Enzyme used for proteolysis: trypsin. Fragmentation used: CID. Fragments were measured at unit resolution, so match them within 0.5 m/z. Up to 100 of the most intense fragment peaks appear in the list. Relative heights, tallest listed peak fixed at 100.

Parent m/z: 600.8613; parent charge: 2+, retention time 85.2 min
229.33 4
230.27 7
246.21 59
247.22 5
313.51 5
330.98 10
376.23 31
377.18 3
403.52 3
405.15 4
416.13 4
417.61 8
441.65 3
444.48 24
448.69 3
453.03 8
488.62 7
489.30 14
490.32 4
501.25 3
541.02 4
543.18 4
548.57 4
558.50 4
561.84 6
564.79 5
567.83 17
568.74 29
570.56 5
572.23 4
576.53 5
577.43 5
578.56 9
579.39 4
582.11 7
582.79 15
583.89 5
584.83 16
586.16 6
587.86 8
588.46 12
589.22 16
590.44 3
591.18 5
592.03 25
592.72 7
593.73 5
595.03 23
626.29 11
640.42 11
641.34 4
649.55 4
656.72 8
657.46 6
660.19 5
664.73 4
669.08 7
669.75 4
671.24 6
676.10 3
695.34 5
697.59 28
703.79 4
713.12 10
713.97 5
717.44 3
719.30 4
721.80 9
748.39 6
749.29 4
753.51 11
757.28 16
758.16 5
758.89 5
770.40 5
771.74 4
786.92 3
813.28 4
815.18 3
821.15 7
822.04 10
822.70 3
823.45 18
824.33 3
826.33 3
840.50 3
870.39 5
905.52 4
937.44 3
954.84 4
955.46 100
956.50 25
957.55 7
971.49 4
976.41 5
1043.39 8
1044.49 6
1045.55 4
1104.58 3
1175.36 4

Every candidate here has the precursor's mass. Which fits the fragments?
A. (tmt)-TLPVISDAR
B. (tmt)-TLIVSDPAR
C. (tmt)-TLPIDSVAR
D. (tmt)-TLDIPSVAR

Which one? A, (tmt)-TLPVISDAR. Looking at matched b and y ions, we get 12 for A, 8 for B, 8 for C and 6 for D.

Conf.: 99%
Assigned peaks:
246.21  y2
330.98  y6²⁺ or b1
444.48  b2
592.03  p-H2O²⁺
640.42  b4
641.34  b4 13C
753.51  b5
757.28  y7
758.16  y7 13C
840.50  b6
955.46  b7
956.50  b7 13C